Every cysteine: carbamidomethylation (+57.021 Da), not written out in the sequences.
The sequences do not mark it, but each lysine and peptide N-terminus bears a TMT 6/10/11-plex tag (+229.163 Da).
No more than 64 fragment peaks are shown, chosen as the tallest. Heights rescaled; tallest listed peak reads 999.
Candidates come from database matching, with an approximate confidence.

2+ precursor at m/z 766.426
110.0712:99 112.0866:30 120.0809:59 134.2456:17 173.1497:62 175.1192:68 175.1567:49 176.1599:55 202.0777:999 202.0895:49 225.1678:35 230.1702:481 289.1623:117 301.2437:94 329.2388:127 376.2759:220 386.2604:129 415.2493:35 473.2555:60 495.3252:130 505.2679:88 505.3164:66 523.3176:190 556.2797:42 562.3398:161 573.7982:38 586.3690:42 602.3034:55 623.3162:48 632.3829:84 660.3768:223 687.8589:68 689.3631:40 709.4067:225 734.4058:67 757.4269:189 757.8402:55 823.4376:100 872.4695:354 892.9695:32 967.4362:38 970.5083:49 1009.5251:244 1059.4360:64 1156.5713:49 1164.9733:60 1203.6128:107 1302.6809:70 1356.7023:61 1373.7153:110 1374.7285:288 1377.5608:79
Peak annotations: 376.28 -> y1 +K | 505.32 -> y2 +E | 562.34 -> y3 +G | 709.41 -> y4 +F | 872.47 -> y5 +Y | 1009.53 -> y6 +H | 505.27 -> y6++ | 573.80 -> y7++ +H | 1203.61 -> y8 +G | 602.30 -> y8++ | 329.24 -> b1 +V | 386.26 -> b2 +G | 523.32 -> b3 +H | 660.38 -> b4 +H | 823.44 -> b5 +Y | 970.51 -> b6 +F | 1156.57 -> b8 +GE | 301.24 -> a1 | 495.33 -> a3 | 632.38 -> a4 | 757.43 -> precursor-H2O++ | 110.07 -> imm(H) | 120.08 -> imm(F) | 230.17 -> whole tag
Ranked matches:
1. VGHHYFGEK (0.99)
Molecular formula: C66[13C]8H108N16[15N]2O17 | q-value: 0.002 | Precursor neutral mass: 1530.837 Da | Residues the ladder does not order: none

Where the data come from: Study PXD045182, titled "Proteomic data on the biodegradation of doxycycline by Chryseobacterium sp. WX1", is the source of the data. Species: Chryseobacterium sp. P567. Conditions of this sample: strain: WX1; material: cells; time: 24 h; medium: doxycycline degradation medium. The proteins had been digested by trypsin. These are HCD spectra acquired on Orbitrap Exploris 480.